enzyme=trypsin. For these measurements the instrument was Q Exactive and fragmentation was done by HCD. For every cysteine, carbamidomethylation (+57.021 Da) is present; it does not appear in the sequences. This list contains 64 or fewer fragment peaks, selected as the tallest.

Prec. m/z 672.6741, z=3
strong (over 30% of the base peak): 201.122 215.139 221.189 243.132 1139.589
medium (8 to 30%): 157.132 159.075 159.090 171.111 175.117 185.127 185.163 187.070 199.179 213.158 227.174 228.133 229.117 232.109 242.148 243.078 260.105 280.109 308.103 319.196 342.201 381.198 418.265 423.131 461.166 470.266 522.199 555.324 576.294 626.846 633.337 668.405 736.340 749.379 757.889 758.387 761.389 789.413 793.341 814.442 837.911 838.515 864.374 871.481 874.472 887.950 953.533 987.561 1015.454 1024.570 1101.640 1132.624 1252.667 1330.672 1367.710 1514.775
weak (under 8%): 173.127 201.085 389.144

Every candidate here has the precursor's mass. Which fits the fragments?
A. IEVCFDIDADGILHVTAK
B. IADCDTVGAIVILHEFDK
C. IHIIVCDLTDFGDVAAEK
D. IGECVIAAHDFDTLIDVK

(A)
Matched b and y ions: 16 for A, 1 for B, 0 for C and 1 for D.

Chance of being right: 99%
Annotated peaks:
m/z 319.196: y3
m/z 418.265: y4
m/z 555.324: y5
m/z 668.405: y6
m/z 838.515: y8
m/z 953.533: y9
m/z 1024.570: y10
m/z 1139.589: y11
m/z 1252.667: y12
m/z 626.846: y12^2
m/z 1367.710: y13
m/z 1514.775: y14
m/z 757.889: y14^2
m/z 837.911: y15^2
m/z 243.132: b2
m/z 342.201: b3
m/z 201.122: y2-NH3
m/z 749.379: y14-NH3^2
m/z 215.139: a2
m/z 159.075: internal DA-CO
m/z 171.111: internal GI
m/z 187.070: internal DA
m/z 199.179: internal IL-CO
m/z 227.174: internal IL
m/z 229.117: internal EV
m/z 232.109: internal VC-CO
m/z 260.105: internal VC
m/z 280.109: internal CF-CO
m/z 308.103: internal CF
m/z 389.144: internal EVC
m/z 423.131: internal CFD
m/z 522.199: internal VCFD
m/z 758.387: y14^2 M+1